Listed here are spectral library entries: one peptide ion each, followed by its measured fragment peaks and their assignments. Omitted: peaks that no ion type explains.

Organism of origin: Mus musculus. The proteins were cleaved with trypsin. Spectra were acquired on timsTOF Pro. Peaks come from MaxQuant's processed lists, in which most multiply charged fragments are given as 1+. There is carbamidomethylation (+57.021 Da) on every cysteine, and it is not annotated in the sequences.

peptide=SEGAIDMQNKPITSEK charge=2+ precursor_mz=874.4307
274.099 : 18 (b3)
345.137 : 16 (b4)
464.230 : 12 (y4)
573.252 : 18 (b6)
674.369 : 16 (y6)
702.368 : 17 (y12²⁺)
802.457 : 13 (y7)
916.511 : 38 (y8)
1044.569 : 25 (y9)
1074.497 : 12 (b10)
1175.614 : 21 (y10)
1531.787 : 31 (y14)
1583.753 : 12 (b15-H2O)
1747.854 : 999 (prec)
Estimated probability: 99%

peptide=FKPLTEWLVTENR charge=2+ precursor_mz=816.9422
276.169 : 31 (b2)
289.161 : 23 (y2)
441.234 : 43 (internal PLTE)
469.286 : 21 (b4-NH3)
499.283 : 12 (b8-H2O²⁺)
519.249 : 100 (y4)
570.327 : 12 (b5-NH3)
618.318 : 143 (y5)
622.310 : 14 (y10-NH3²⁺)
627.315 : 42 (internal PLTEW)
716.400 : 38 (b6)
731.404 : 220 (y6)
740.399 : 27 (internal PLTEWL)
807.928 : 32 (prec-H2O²⁺)
902.478 : 17 (b7)
917.486 : 167 (y7)
1046.528 : 120 (y8)
1114.634 : 11 (b9)
1147.572 : 191 (y9)
1260.666 : 28 (y10)
1339.698 : 104 (y11-H2O)
1357.710 : 999 (y11)
1485.802 : 164 (y12)
1632.875 : 832 (prec)
Estimated probability: 99%